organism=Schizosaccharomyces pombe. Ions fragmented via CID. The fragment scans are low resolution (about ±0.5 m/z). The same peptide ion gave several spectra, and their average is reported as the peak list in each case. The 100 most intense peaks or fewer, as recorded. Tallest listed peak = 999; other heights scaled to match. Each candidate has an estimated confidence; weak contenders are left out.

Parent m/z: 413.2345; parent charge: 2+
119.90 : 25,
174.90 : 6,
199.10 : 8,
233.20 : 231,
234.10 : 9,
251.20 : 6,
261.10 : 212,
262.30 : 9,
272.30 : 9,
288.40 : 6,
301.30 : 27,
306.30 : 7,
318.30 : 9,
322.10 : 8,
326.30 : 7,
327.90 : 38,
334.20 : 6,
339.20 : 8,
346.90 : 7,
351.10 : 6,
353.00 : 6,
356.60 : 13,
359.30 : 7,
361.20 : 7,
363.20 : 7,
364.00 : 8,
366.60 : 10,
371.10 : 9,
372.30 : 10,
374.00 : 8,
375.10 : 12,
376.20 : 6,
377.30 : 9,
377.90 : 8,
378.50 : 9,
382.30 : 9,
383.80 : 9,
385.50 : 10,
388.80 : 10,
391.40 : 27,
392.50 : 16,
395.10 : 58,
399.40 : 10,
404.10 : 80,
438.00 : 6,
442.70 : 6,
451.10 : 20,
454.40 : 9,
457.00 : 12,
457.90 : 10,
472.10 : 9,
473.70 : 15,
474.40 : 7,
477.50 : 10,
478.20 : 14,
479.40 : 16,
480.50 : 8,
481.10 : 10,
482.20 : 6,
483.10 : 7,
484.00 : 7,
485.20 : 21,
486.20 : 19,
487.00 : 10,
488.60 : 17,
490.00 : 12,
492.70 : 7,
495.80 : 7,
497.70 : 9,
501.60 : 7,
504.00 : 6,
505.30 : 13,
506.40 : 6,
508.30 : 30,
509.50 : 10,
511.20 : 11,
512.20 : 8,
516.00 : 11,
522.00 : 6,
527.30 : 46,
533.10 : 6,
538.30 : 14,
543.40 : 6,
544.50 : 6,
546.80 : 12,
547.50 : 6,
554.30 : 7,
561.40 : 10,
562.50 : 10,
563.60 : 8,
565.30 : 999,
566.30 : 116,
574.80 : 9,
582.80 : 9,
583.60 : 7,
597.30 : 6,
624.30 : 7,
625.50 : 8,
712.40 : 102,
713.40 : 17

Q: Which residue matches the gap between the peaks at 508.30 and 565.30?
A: Between the peaks lies a gap of 57.00, matching glycine (G), for which the residue mass is 57.02.

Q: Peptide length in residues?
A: Residues: 7.

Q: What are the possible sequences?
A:
#1 IFGGYLR (0.99)

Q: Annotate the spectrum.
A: 508.30 [y_4]; 565.30 [y_5]; 712.40 [y_6]; 261.10 [b_2]; 233.20 [a_2]; 404.10 [precursor-H2O 2+]; 566.30 [y_5 13C]; 713.40 [y_6 13C]